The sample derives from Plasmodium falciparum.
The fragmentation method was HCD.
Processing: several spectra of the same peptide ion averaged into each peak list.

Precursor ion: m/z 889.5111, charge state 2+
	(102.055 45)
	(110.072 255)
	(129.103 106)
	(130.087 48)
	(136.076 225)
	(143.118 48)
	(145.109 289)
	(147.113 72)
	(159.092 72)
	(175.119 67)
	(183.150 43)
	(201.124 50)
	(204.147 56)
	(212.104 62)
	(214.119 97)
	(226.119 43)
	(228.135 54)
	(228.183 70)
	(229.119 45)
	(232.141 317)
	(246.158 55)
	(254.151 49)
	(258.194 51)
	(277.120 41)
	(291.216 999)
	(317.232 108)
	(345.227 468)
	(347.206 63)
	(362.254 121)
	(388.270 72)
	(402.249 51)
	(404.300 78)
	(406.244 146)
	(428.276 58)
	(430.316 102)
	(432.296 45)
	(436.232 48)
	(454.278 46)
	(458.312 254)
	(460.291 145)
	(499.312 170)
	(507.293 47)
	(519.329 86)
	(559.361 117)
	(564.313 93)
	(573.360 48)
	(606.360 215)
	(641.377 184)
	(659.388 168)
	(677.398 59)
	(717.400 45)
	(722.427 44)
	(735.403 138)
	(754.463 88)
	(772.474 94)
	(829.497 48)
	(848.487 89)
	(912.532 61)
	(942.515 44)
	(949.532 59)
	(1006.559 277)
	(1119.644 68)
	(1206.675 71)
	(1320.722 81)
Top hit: [iTRAQ4plex]-SIINSIGTIESLDK[iTRAQ4plex] 0.99
Modified residues: an iTRAQ 4-plex tag on the N-terminus and an iTRAQ 4-plex tag on K14
Molecular formula: C72[13C]6H136N18[15N]2O26
Matched intensity: 63%
Fragment assignments: 102.055 = imm(E), 145.109 = cleaved tag, 201.124 = internal-SI, 204.147 = a_1, 228.135 = internal-IN, 229.119 = internal-LD, 232.141 = b_1, 291.216 = y_1, 317.232 = a_2, 345.227 = b_2, 406.244 = y_2, 430.316 = a_3, 458.312 = b_3, 519.329 = y_3, 606.360 = y_4, 641.377 = b_5-H2O, 659.388 = b_5, 717.400 = y_12^2, 735.403 = y_5, 754.463 = b_6-H2O, 772.474 = b_6, 829.497 = b_7, 848.487 = y_6, 912.532 = b_8-H2O, 949.532 = y_7, 1006.559 = y_8, 1119.644 = y_9, 1206.675 = y_10, 1320.722 = y_11